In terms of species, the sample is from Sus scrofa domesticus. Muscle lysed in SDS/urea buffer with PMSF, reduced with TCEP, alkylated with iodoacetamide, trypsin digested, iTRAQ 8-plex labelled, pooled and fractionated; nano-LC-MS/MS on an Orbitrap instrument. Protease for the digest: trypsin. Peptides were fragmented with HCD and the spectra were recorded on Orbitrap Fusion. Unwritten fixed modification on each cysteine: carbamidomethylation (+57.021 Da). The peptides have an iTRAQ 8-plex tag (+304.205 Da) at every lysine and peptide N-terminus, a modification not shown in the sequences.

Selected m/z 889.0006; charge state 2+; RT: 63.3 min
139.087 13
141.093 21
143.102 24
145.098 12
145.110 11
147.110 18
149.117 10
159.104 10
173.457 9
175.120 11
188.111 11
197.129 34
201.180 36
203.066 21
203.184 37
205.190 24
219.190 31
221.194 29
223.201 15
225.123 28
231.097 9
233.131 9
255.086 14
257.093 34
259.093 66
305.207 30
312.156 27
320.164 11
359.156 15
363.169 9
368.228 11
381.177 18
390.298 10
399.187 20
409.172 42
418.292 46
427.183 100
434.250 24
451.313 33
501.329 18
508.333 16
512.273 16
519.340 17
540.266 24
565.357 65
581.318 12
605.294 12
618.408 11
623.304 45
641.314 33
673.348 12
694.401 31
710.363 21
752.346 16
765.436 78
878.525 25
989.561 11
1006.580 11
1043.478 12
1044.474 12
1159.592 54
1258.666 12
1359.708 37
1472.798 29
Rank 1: ITVPFLEQCPIR [70%]
Observed mass: 1775.987 Da
Fragment ions:
175.120	y1
673.348	y5
1159.592	y9
1258.666	y10
1359.708	y11
418.292	b1
519.340	b2
618.408	b3
368.228	y3-NH3
501.329	b2-H2O
1472.798	b10-NH3
390.298	a1